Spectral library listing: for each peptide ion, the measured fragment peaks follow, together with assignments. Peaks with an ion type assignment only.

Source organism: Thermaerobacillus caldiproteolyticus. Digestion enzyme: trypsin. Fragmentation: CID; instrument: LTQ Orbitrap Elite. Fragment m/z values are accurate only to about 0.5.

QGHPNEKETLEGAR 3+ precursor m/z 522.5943
168.05:7 b2-H2O
175.08:18 y1
303.17:16 y3
305.16:28 b3-H2O
387.29:9 b7-H2O++
432.25:41 y4
433.20:10 y4 13C
461.03:33 b8++ or y12+++
545.35:24 y5
546.47:7 y5 13C
622.58:100 y11++
646.38:45 y6
647.35:10 y6 13C
691.13:36 y12++
775.49:24 y7
Estimated confidence: very high

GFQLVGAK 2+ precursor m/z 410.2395
120.05:8 immonium F
147.07:3 y1
177.09:42 a2
205.07:35 b2
275.15:24 y3
308.23:26 y6++
333.15:22 b3
374.26:16 y4
375.23:4 y4 13C
381.97:3 y7++
401.56:26 p-H2O++
446.24:11 b4
447.22:2 b4 13C
487.35:51 y5
488.34:11 y5 13C
517.32:3 a5
545.38:21 b5
546.32:6 b5 13C
598.46:6 y6-NH3
599.58:1 y6-NH3 13C
602.39:5 b6
603.44:1 b6 13C
615.46:100 y6
616.44:28 y6 13C
673.50:7 b7
674.59:2 b7 13C
Estimated confidence: very high

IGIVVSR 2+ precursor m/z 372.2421
171.07:16 b2
175.10:2 y1
256.17:2 a3
262.14:13 y2
284.18:31 b3
287.22:21 y5++
355.25:19 a4
361.19:63 y3
362.37:9 y3 13C
383.29:12 b4
384.26:2 b4 13C
460.31:100 y4
461.28:13 y4 13C
482.36:8 b5
573.40:39 y5
574.36:6 y5 13C
630.47:40 y6
631.47:5 y6 13C
Estimated confidence: very high

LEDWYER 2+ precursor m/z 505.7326
175.10:3 y1
215.06:37 a2
243.05:27 b2
304.13:5 y2
358.09:11 b3
467.18:14 y3
468.27:3 y3 13C
496.76:23 p-H2O++
516.25:5 a4
653.28:15 y4
654.22:7 y4 13C
768.34:100 y5
769.31:34 y5 13C
897.29:9 y6
898.38:4 y6 13C
Estimated confidence: very high